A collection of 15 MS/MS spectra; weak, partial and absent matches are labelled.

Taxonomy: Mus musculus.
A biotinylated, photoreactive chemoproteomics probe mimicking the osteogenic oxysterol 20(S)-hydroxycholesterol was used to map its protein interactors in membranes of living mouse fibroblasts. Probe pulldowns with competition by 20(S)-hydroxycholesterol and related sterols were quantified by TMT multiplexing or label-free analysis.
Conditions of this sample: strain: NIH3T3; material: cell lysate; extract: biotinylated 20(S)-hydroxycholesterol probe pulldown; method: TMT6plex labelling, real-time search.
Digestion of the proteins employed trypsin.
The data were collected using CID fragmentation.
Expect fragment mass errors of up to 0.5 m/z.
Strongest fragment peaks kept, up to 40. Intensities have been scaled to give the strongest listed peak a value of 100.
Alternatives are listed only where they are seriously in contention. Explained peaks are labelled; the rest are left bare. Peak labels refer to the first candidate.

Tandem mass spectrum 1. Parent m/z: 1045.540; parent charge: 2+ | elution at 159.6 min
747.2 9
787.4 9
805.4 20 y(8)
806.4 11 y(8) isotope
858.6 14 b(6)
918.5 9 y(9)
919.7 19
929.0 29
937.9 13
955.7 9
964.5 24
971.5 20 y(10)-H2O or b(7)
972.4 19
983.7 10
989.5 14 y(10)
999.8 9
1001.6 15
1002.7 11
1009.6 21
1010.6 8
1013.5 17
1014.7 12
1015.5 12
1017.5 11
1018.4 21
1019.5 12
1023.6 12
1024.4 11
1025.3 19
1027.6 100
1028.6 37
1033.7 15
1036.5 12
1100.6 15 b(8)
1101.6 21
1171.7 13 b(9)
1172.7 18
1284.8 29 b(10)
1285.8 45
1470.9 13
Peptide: (tmt)-TPM(ox)GLLLEALGQEQEAGS picked at isotope +1, probability 85%
PTMs: a TMT 6/10/11-plex tag on the N-terminus and oxidation on M3
Elemental formula: C86[13C]4H150N21[15N]O32S
Calculated mass: 2088.0612 Da
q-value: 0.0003
Neutral mass: 2089.065 Da (M+1 peak)

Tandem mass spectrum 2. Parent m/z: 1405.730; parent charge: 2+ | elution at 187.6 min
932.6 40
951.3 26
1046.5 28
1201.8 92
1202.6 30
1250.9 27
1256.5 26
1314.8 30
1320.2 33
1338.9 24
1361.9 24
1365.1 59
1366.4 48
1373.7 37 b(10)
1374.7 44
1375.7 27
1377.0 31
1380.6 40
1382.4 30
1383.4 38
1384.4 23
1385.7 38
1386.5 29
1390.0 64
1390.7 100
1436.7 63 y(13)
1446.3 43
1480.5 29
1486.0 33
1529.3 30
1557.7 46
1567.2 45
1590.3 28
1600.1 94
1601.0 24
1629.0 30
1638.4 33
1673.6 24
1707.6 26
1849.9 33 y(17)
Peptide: (tmt)-NDFQLIGIQDGYLSLLQDSGEVR picked at isotope +1, probability 30%; alternatively (tmt)-N(deam)DFQLIGIQDGYLSLLQDSGEVR, probability 5%
Either deamidation, or the instrument picked a heavier isotope.
Neutral mass: 2809.445 Da (M+1 peak)

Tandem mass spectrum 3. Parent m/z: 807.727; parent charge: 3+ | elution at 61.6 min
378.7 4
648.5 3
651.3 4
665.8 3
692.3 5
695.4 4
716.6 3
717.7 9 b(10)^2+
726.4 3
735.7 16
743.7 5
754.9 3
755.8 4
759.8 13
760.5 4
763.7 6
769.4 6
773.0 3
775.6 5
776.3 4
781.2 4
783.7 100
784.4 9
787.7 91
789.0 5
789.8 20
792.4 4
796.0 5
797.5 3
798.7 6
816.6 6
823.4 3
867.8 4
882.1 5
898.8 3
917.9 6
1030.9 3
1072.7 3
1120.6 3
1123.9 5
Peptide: (tmt)-QELREPGHQEGDPEVEADR picked at isotope +1, probability 40%
Neutral mass: 2420.159 Da (M+1 peak)

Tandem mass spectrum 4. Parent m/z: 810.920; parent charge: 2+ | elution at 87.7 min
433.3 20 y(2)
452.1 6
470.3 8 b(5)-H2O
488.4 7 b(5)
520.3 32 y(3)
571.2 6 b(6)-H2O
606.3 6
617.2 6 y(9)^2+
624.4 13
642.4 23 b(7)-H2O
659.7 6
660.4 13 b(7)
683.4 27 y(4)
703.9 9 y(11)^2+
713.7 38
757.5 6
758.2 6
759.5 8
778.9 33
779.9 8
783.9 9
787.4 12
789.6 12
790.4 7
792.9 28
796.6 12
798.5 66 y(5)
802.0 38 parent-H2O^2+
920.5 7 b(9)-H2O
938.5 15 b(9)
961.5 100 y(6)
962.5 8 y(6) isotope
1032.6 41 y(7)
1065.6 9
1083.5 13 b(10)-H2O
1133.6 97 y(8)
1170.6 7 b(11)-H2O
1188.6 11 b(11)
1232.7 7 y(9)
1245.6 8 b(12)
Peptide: LTSSVTAYDYSGK(tmt), probability 99%
PTMs: a TMT 6/10/11-plex tag on K13
Elemental formula: C69[13C]4H114N15[15N]O25
Calculated mass: 1619.8246 Da
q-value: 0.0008
Source protein: Cytochrome c oxidase subunit 7A2-like, mitochondrial (Cox7a2l, Q61387)
Species: Mus musculus
Neutral mass: 1619.825 Da

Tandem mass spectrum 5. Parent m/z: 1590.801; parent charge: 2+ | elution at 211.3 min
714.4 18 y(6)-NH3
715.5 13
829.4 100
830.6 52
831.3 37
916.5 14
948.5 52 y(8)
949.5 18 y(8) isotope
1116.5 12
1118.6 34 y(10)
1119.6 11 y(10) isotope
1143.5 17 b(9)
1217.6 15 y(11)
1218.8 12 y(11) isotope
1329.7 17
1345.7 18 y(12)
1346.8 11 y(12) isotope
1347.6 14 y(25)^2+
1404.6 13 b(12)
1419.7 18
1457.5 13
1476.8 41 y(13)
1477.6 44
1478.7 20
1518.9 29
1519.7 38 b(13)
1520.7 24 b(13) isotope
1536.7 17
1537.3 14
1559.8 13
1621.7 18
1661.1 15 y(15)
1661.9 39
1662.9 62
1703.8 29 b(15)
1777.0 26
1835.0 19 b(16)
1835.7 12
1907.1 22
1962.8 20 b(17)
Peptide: (tmt)-ISGN(deam)LDSPEGGFDAIMQVAVC(cam)GSLIGWR picked at isotope +1, probability 50%; alternatively (tmt)-ISGNLDSPEGGFDAIMQVAVC(cam)GSLIGWR picked at isotope +2, probability 35%
Either deamidation, or the instrument picked a heavier isotope.
Source protein: Integrin beta-1 (Itgb1, P09055)
Species: Mus musculus
Neutral mass: 3179.587 Da (M+1 peak)

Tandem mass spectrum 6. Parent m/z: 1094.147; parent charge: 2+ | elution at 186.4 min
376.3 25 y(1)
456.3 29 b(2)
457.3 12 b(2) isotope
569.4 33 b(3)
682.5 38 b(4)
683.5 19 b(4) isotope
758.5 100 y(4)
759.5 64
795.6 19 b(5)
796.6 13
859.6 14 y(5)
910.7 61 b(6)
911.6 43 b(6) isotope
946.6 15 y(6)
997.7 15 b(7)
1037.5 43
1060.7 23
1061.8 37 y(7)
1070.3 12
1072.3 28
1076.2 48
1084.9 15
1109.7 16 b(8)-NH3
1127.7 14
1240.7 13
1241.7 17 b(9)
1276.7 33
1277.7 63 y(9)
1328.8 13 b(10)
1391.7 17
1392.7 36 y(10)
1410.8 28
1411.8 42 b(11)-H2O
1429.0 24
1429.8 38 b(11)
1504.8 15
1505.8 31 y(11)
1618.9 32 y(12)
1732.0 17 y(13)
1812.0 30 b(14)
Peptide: (tmt)-LIIILDSEN(deam)STPWVK(tmt), probability 50%; alternatively (tmt)-LIIILDSENSTPWVK(tmt) picked at isotope +1, probability 40%
Either deamidation, or the instrument picked a heavier isotope.
Source protein: Transmembrane protein 168 (Tmem168, Q91VX9)
Species: Mus musculus
Neutral mass: 2186.279 Da

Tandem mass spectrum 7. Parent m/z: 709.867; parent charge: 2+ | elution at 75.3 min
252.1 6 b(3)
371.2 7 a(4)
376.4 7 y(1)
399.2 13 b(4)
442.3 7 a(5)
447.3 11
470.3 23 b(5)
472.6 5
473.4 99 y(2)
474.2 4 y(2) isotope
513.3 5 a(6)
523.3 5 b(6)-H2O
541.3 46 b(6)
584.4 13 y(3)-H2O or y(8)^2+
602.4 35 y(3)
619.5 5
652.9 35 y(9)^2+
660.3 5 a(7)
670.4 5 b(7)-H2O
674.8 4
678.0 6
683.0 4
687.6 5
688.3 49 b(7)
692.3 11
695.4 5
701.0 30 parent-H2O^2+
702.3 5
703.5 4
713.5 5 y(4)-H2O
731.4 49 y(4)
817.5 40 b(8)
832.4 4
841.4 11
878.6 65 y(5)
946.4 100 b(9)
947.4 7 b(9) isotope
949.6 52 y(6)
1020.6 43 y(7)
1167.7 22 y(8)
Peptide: GGHFAAFEEPK(tmt), probability 99%
PTMs: a TMT 6/10/11-plex tag on K11
Elemental formula: C63[13C]4H96N15[15N]O18
Calculated mass: 1417.7193 Da
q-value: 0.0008
Source protein: Epoxide hydrolase 1 (Ephx1, Q9D379)
Species: Mus musculus
Neutral mass: 1417.719 Da

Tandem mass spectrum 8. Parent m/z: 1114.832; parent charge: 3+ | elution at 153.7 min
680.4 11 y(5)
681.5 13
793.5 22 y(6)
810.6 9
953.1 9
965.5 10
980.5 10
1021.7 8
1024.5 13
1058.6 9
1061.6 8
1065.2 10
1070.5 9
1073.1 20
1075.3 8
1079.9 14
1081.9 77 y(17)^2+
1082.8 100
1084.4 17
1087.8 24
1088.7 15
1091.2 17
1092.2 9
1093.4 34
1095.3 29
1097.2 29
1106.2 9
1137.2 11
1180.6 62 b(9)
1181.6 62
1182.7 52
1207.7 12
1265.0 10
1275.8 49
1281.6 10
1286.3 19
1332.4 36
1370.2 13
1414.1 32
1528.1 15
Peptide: (tmt)-AASPSEM(ox)TC(cam)PPGWEWEDDAWIYDINR picked at isotope +1, probability 55%
Neutral mass: 3341.474 Da (M+1 peak)

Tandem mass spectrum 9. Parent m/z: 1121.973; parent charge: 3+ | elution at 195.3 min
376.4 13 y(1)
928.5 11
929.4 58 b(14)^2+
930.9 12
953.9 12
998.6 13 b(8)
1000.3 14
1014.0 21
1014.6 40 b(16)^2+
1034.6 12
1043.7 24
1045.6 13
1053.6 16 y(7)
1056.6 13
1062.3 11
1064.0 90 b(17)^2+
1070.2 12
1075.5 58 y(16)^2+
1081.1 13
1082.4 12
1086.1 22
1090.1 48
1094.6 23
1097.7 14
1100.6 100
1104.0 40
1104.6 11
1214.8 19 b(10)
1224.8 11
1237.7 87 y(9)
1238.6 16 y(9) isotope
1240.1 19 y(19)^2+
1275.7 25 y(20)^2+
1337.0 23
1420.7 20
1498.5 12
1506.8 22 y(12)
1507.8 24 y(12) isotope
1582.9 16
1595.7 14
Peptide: (tmt)-ASSIIIALTDGK(tmt)LDGLVPSYAENEAK(tmt) picked at isotope +1, probability 90%
PTMs: a TMT 6/10/11-plex tag on the N-terminus, a TMT 6/10/11-plex tag on K12 and a TMT 6/10/11-plex tag on K26
Elemental formula: C142[13C]12H255N32[15N]3O47
Calculated mass: 3361.8953 Da
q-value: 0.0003
Source protein: Anthrax toxin receptor 2 (Antxr2, Q6DFX2)
Species: Mus musculus
Neutral mass: 3362.897 Da (M+1 peak)

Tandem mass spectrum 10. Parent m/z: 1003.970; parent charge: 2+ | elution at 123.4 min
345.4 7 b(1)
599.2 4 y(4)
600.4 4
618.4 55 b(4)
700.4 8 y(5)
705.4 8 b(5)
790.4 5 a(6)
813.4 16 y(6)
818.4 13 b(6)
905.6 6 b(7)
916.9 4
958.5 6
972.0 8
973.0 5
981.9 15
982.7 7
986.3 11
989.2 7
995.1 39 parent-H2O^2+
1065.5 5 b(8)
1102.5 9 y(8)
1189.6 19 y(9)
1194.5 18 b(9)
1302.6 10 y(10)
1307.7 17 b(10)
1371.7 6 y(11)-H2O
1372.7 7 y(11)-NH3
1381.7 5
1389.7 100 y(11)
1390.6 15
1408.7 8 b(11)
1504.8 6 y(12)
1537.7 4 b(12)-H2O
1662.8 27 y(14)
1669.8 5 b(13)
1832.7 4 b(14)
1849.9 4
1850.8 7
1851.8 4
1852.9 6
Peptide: (tmt)-DGTDSLSC(cam)ELTFNYR, probability 99%
PTMs: a TMT 6/10/11-plex tag on the N-terminus and carbamidomethylation on C8
Elemental formula: C82[13C]4H132N21[15N]O31S
Calculated mass: 2005.9254 Da
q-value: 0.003
Source protein: Uncharacterized protein (H60a, Q3TM01)
Species: Mus musculus
Neutral mass: 2005.925 Da

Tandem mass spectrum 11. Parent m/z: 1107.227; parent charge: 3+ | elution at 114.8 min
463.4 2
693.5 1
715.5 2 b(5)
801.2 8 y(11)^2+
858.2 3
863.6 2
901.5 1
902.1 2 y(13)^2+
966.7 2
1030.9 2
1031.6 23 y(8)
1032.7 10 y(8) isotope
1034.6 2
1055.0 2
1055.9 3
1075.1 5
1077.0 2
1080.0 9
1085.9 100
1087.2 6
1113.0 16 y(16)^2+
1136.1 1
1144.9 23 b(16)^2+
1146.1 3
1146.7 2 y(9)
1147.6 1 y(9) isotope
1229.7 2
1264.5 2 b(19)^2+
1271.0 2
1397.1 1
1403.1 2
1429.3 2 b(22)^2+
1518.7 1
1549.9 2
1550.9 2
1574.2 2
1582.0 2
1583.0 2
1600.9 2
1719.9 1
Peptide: (tmt)-GEVAEM(ox)FSYEESN(deam)PK(tmt)DPAAVTESK(tmt), probability 75%; alternatively (tmt)-GEVAEM(ox)FSYEESNPK(tmt)DPAAVTESK(tmt) picked at isotope +1, probability 10%
Either deamidation, or the instrument picked a heavier isotope.
Source protein: H13 protein (H13, Q861Q5)
Species: Mus musculus
Neutral mass: 3318.659 Da

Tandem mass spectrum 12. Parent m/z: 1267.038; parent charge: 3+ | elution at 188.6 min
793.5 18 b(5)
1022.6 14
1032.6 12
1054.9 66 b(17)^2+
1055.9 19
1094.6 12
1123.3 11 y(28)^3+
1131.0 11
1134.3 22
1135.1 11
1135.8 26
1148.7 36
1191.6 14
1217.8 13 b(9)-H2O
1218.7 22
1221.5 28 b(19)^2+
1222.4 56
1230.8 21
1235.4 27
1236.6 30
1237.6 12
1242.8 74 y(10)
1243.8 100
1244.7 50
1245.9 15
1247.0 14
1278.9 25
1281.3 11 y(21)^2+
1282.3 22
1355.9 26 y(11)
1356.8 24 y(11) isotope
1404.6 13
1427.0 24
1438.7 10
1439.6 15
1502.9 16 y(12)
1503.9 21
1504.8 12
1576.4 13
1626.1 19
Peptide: (tmt)-SIHIILDLTPNYQGQNAWFLPAQADIVATK(tmt) picked at isotope +3, probability 55%
Neutral mass: 3798.092 Da (M+3 peak)

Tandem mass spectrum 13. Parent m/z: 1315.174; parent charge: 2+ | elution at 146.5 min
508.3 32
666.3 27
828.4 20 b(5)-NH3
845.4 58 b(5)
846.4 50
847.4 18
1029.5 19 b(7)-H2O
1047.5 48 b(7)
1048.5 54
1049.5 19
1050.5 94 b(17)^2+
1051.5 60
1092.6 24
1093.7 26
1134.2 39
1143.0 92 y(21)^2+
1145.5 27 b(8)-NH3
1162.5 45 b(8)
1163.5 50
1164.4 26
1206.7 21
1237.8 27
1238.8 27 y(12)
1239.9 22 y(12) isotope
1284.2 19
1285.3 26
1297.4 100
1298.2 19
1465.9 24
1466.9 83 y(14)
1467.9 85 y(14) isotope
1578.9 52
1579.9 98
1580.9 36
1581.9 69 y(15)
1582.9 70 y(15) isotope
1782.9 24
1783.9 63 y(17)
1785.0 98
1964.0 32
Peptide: (tmt)-DRDNDSDDVESN(deam)LLLPAGIALR picked at isotope +1, probability 75%
Neutral mass: 2628.333 Da (M+1 peak)

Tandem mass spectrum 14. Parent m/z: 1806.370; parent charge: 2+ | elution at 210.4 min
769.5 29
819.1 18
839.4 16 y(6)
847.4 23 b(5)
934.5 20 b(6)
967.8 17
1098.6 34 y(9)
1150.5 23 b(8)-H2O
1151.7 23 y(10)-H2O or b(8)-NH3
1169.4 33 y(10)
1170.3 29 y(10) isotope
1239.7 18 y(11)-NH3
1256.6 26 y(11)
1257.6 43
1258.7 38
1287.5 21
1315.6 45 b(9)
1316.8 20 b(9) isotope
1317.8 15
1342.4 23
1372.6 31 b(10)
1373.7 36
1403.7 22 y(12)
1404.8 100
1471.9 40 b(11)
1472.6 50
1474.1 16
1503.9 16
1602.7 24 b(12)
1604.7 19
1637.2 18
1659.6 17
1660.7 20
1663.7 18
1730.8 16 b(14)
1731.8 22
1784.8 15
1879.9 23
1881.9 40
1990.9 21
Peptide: (tmt)-NNPEYSSFFGVMGASSAMVFSAMGAAYGTAK(tmt) picked at isotope +3, probability 90%
PTMs: a TMT 6/10/11-plex tag on the N-terminus and a TMT 6/10/11-plex tag on K31
Elemental formula: C155[13C]8H244N36[15N]2O48S3
Calculated mass: 3607.7191 Da
Neutral mass: 3610.725 Da (M+3 peak)

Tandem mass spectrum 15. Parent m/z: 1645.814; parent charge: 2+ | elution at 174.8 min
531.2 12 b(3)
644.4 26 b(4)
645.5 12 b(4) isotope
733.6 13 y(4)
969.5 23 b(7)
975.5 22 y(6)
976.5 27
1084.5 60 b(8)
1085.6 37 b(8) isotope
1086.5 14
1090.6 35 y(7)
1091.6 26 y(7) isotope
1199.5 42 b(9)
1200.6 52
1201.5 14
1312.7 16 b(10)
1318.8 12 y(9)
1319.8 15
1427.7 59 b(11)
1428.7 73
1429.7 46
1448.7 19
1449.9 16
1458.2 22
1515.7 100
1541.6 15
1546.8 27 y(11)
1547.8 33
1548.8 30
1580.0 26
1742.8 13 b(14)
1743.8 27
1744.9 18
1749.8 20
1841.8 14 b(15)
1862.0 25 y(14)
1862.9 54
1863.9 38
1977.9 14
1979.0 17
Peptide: (tmt)-DGELPVEDDIDLSDVELDDLEK(tmt)DEL picked at isotope +2, probability 99%
PTMs: a TMT 6/10/11-plex tag on the N-terminus and a TMT 6/10/11-plex tag on K22
Elemental formula: C135[13C]8H228N28[15N]2O57
Calculated mass: 3287.6074 Da
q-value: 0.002
Source protein: Protein disulfide-isomerase A6 (Pdia6, Q922R8)
Species: Mus musculus
Neutral mass: 3289.613 Da (M+2 peak)